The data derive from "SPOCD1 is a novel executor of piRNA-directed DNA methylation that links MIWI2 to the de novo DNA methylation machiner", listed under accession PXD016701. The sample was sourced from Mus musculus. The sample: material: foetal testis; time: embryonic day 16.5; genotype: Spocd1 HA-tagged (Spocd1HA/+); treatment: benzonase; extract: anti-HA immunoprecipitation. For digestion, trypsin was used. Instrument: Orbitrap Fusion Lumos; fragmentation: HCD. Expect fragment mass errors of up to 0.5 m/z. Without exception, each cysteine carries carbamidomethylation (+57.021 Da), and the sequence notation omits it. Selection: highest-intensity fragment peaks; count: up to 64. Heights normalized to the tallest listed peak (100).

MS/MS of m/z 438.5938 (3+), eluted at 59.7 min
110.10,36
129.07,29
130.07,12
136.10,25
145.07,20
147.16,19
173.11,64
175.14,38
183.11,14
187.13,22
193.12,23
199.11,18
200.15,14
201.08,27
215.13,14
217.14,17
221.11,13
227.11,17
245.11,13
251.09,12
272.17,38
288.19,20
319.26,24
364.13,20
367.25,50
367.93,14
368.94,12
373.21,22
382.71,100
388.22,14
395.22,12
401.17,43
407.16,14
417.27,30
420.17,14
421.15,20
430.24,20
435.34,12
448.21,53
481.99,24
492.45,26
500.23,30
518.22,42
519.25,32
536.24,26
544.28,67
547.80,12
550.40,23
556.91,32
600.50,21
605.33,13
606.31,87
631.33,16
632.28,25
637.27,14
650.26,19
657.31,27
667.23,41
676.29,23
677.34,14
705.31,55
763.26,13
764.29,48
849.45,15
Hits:
1. LTHLLVHVEPR	99%
Modified residues: none; Chemical formula: C60H100N18O15; Theoretical neutral mass: 1312.7616 Da; Precursor mass error: -1.5 ppm; Matched intensity: 21%; Backbone bonds with an ion: 8 of 10; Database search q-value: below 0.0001; Source protein: Cullin-7 (Cul7, Q8VE73); Protein positions: 1075-1085; Protein's organism: Mus musculus; Order not shown by the fragments: L1-T2, L5-V6
Annotation: {"imm H": 110.10, "y1": 175.14, "a2": 187.13, "b2": 215.13, "y2": 272.17, "y5++": 319.26, "y9+++": 367.25, "y3": 401.17, "y8++": 481.99, "y4": 500.23, "y9++": 550.40, "y5": 637.27, "y7": 849.45}